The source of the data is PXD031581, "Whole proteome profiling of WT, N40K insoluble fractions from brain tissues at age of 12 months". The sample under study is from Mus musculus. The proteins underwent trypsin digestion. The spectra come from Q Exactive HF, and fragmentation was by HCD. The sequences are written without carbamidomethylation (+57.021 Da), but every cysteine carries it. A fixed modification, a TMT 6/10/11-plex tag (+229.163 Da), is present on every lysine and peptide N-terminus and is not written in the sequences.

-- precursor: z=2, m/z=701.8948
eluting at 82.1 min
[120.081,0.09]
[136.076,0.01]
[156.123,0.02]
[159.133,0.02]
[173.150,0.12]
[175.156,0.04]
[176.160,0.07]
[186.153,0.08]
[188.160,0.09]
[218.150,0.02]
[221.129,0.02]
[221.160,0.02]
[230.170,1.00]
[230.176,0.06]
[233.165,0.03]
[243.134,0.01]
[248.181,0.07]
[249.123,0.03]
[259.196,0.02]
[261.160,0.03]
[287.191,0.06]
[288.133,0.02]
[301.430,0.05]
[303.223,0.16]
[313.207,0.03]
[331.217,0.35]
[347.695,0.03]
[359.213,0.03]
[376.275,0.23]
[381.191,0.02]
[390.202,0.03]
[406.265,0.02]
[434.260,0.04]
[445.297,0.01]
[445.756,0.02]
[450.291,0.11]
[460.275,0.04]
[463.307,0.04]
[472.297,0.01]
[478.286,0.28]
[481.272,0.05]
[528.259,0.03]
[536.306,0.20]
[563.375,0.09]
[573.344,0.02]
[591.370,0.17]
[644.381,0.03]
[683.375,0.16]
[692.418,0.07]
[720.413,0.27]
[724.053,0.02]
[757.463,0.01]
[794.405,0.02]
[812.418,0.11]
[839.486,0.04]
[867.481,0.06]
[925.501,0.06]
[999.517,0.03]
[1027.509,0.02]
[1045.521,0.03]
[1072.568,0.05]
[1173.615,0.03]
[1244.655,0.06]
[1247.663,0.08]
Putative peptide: TFLEFCK, near certain
PTMs: only the fixed ones
Formula: C60[13C]8H105N11[15N]2O16S
Calculated monoisotopic mass: 1401.7732 Da
Error: +1.3 ppm
Matched intensity: 72%
Cleavages seen: 6 of 6
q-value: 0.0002
Protein match: Putative helicase MOV-10 (Mov10, P23249)
Position in protein: 934-940
Taxon: Mus musculus
Precursor neutral mass: 1401.775 Da
Residues the ladder does not order: none
Peaks accounted for:
* 120.081 = immonium F
* 230.170 = intact tag
* 233.165 = int. FL-CO
* 243.134 = int. LE
* 261.160 = int. FL
* 303.223 = a1
* 331.217 = b1
* 376.275 = y1
* 390.202 = int. FLE
* 450.291 = a2
* 460.275 = b2-H2O
* 478.286 = b2
* 536.306 = y2
* 563.375 = a3
* 591.370 = b3
* 683.375 = y3
* 692.418 = a4
* 720.413 = b4
* 794.405 = y4-H2O
* 812.418 = y4
* 839.486 = a5
* 867.481 = b5
* 925.501 = y5
* 999.517 = a6
* 1027.509 = b6
* 1072.568 = y6